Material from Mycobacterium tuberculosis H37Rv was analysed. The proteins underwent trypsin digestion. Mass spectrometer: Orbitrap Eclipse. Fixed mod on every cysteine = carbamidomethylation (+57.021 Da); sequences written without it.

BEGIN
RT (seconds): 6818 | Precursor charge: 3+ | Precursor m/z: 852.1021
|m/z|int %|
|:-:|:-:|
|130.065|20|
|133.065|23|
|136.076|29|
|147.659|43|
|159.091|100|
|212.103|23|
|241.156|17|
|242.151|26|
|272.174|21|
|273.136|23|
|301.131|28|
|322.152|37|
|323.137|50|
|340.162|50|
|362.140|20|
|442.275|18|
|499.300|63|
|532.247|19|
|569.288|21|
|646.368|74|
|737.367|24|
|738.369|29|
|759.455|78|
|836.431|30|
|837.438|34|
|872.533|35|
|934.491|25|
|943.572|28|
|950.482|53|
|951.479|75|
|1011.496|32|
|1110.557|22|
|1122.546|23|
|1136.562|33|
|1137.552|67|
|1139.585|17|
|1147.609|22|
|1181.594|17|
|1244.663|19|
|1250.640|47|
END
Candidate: M(+15.99)VDLGPGPLDVAEGDEAILFGPGIR
How sure: almost certain, 99%
Formula: C113H180N28O37S
Calculated monoisotopic mass: 2553.2785 Da
Precursor error: +2.3 ppm
Explained intensity: 32%
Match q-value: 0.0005
Protein match: Alanine racemase (alr, P9WQA9)
Precursor neutral mass: 2553.284 Da
Fragment ions: y4 (442.28) | y5 (499.30) | y6 (646.37) | y7 (759.46) | y8 (872.53) | y9 (943.57) | y12 (1244.66) | b3 (362.14) | b5 (532.25) | b10 (1011.50) | b11 (1110.56) | b12 (1181.59) | internal-GPG (212.10)